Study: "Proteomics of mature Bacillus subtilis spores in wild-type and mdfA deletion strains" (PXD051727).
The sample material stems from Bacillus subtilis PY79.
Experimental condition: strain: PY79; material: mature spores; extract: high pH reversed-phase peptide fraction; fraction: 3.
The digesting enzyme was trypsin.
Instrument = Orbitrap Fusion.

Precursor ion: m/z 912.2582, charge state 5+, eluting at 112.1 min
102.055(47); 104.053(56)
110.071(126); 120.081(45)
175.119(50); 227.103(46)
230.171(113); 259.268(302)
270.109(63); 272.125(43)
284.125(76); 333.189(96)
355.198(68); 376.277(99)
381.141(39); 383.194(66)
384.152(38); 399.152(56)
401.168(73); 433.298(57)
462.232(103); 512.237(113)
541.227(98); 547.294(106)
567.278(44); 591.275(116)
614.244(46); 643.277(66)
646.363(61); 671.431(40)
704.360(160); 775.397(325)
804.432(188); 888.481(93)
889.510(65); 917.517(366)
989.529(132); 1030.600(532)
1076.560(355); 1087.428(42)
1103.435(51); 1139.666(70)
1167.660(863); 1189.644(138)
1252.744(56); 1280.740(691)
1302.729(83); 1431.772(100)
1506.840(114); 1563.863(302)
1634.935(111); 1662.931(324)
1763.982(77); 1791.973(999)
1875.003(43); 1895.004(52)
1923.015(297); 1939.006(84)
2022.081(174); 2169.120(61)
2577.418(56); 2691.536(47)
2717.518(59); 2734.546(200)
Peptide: [TMT6plex]-TTDVTGIIHLPEGVEMVM[Oxidation]PGDNTEMNVELISTIAIEEGTR
Confidence: 80%
Alternative assignments: [TMT6plex]-TTDVTGIIHLPEGVEMVMPGDNTEM[Oxidation]NVELISTIAIEEGTR (15%)
The site of the modification is ambiguous.
Protein match: Elongation factor Tu (tuf, P33166)
Position in protein: 337-376
Protein's organism: Bacillus subtilis
Neutral mass: 4556.255 Da
Explained peaks under the best match:
mz,ion
102.055,immonium E
104.053,immonium M
110.071,immonium H
175.119,y1
227.103,int PE
230.171,whole tag
270.109,int PGD
284.125,int PEG
333.189,y3
383.194,int PEGV
384.152,int PGDN
462.232,y4
512.237,int PEGVE
547.294,b3
591.275,y5
614.244,int PGDNTE
643.277,int PEGVEM
646.363,b4
704.360,y6
775.397,y7
804.432,b6
888.481,y8
917.517,b7
989.529,y9
1030.600,b8
1076.560,y10
1139.666,a9
1167.660,b9
1189.644,y11
1252.744,a10
1280.740,b10
1302.729,y12
1431.772,y13
1506.840,b12
1563.863,b13
1634.935,a14
1662.931,b14
1763.982,a15
1791.973,b15
1923.015,b16
2022.081,b17
2169.120,b18